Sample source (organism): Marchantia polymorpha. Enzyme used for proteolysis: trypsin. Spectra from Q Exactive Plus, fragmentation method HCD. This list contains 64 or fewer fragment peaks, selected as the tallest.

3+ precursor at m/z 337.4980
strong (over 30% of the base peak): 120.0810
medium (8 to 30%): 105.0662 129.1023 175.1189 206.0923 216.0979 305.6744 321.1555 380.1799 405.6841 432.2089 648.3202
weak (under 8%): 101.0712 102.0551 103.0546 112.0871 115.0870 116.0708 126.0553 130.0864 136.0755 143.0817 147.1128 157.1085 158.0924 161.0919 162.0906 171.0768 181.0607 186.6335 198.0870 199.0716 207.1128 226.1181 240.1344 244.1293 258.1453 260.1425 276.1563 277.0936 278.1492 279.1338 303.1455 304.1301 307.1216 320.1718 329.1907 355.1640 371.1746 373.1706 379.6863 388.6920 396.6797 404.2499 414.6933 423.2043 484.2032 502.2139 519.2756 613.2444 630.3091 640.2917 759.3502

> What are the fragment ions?
101.0712 (imm Q), 102.0551 (imm E), 120.0810 (imm F), 129.1023 (y1-H2O), 130.0864 (y1-NH3), 147.1128 (y1), 198.0870 (int SQ-H2O), 207.1128 (a2), 216.0979 (int SQ), 244.1293 (int DK), 258.1453 (y2-H2O), 260.1425 (y4++), 276.1563 (y2), 355.1640 (int EDK-H2O), 373.1706 (int EDK), 379.6863 (y6-H2O++), 380.1799 (y6-NH3++), 388.6920 (y6++), 404.2499 (y3), 423.2043 (y7-H2O++), 432.2089 (y7++), 502.2139 (int EDKE), 519.2756 (y4), 630.3091 (y5-H2O), 648.3202 (y5), 759.3502 (y6-NH3)

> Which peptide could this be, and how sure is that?
* FSQEDKEK [high, 99%]

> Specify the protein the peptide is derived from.
Uncharacterized protein (AXG93_1616s1000, A0A176WR98), residues 591 to 598.

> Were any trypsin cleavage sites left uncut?
The number of missed sites is 1: after K6.